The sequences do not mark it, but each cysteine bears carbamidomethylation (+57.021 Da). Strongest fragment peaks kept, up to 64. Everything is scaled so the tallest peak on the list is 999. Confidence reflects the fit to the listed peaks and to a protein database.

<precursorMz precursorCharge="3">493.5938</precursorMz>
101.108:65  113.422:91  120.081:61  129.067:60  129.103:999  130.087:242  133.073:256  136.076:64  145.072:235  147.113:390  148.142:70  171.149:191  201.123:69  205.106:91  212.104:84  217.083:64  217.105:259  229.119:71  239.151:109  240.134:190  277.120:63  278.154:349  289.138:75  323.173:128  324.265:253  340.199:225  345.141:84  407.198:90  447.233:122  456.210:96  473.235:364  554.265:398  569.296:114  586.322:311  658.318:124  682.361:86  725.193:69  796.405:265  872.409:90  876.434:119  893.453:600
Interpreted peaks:
147.11: y1
278.15: y2
407.20: y3
554.27: y4
682.36: y5
796.41: y6
893.45: y7
447.23: y7^2+
473.24: b4
586.32: b5
129.10: y1-H2O
130.09: y1-NH3
876.43: y7-NH3
239.15: b2-H2O
240.13: b2-NH3
340.20: b3-H2O
456.21: b4-NH3
569.30: b5-NH3
658.32: b11-NH3^2+
101.11: a1
201.12: int. DI-CO
212.10: int. PN
217.08: int. TD
229.12: int. DI
277.12: int. FE
345.14: int. QTD
120.08: immonium F
Possible peptides:
1. KQTDIPNKFEMK (high, 99%)
Modifications: none; Formula: C65H107N17O20S; Error: -0.2 ppm; Share of listed intensity explained: 75%; Protein match: E3 ubiquitin-protein ligase NEDD4 (Nedd4, P46935); Protein positions: 522-533; Protein's organism: Mus musculus; Neutral mass: 1477.760 Da; Order taken from the database: K1-D4

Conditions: Taxonomy: Mus musculus. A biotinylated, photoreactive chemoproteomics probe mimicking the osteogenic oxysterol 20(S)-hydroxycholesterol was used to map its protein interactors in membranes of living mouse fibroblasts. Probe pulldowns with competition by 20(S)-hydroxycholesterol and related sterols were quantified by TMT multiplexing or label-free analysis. Experimental condition: strain: NIH3T3; material: cell lysate; extract: biotinylated 20(S)-hydroxycholesterol probe pulldown. Proteins were cut into peptides with trypsin. Fragmented using HCD.